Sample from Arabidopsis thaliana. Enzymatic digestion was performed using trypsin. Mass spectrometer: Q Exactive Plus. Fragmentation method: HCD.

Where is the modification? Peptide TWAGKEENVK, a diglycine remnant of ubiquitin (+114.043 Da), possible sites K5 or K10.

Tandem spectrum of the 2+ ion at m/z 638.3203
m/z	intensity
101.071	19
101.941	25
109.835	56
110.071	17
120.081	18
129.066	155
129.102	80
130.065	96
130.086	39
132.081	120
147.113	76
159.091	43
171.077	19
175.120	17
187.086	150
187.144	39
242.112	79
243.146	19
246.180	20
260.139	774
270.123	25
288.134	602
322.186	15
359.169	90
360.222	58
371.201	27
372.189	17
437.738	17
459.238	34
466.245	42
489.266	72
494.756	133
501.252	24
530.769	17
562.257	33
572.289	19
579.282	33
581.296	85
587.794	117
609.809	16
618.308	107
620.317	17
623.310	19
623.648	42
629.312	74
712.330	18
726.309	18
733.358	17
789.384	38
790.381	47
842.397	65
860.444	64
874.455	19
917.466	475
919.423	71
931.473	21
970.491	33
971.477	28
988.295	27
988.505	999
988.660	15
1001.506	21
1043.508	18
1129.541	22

Answer: K5 (TWAGK(gg)EENVK). The assignment to K5 agrees with y1 at 147.113, y4 at 489.266 and y5 at 618.308, while the assignment to K10 does not.

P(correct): 99%
What each peak is: y1 147.113; y2 246.180; y3 360.222; y4 489.266; y5 618.308; y6 860.444; y7 917.466; y7^2 459.238; y8 988.505; y8^2 494.756; y9^2 587.794; b2 288.134; b3 359.169; y1-H2O 129.102; y1-NH3 130.086; y8-H2O 970.491; y8-NH3 971.477; y9-NH3^2 579.282; b2-H2O 270.123; a2 260.139; prec-H2O^2 629.312; AG-CO internal 101.071; AG internal 129.066; AGK(gg) internal 371.201; K(gg)E internal 372.189; imm(W) 159.091